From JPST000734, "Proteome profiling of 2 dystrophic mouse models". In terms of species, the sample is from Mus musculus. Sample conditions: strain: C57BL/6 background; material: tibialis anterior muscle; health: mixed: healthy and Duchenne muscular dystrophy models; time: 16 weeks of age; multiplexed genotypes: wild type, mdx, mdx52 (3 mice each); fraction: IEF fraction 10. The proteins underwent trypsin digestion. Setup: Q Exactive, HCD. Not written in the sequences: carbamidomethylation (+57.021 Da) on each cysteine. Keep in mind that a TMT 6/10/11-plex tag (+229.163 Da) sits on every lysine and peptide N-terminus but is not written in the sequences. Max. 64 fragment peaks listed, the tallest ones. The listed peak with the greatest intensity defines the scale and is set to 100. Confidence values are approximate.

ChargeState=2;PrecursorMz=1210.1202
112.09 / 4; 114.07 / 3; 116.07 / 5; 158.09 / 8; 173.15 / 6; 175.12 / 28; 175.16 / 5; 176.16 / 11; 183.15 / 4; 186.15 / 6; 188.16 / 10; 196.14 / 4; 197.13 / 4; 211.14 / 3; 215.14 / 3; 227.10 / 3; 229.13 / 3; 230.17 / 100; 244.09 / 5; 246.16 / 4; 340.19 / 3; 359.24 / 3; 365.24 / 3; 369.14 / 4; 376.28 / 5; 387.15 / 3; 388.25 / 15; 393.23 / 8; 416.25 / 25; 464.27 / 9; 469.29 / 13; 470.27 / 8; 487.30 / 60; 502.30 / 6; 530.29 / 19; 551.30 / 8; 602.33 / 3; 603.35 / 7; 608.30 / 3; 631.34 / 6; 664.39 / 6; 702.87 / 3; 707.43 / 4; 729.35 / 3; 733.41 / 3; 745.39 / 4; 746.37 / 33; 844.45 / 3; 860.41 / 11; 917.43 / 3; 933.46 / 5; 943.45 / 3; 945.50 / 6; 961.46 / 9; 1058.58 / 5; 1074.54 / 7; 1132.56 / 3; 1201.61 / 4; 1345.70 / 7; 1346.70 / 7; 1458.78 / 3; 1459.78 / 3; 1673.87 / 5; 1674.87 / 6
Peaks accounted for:
m/z 175.12: y1 +R
m/z 246.16: y2 +A
m/z 359.24: y3 +L
m/z 487.30: y4 +Q
m/z 602.33: y5 +D
m/z 745.39: y6 +E(me)
m/z 844.45: y7 +V
m/z 945.50: y8 +T
m/z 1058.58: y9 +I
m/z 1345.70: y12 +GTE
m/z 1458.78: y13 +L
m/z 1673.87: y15 +NT
m/z 416.25: b1 +W
m/z 530.29: b2 +N
m/z 631.34: b3 +T
m/z 746.37: b4 +D
m/z 860.41: b5 +N
m/z 961.46: b6 +T
m/z 1074.54: b7 +L
m/z 158.09: y1-NH3
m/z 229.13: y2-NH3
m/z 469.29: y4-H2O
m/z 470.27: y4-NH3
m/z 729.35: b4-NH3
m/z 943.45: b6-H2O
m/z 388.25: a1
m/z 502.30: a2
m/z 603.35: a3
m/z 933.46: a6
m/z 1201.61: p-NH3++
m/z 197.13: TL-H2O internal
m/z 215.14: TL internal
m/z 244.09: DQ internal
m/z 369.14: E(me)DQ-H2O internal
m/z 387.15: E(me)DQ internal
m/z 112.09: imm(R-NH3)
m/z 230.17: intact tag
m/z 1346.70: y12 isotope
m/z 1459.78: y13 isotope
m/z 1674.87: y15 isotope
Proposed peptides:
#1 WNTDNTLGTEITVE(me)DQLAR, highly likely, 90%
Calculated mass: 2418.2230 Da | Observed mass: 2418.226 Da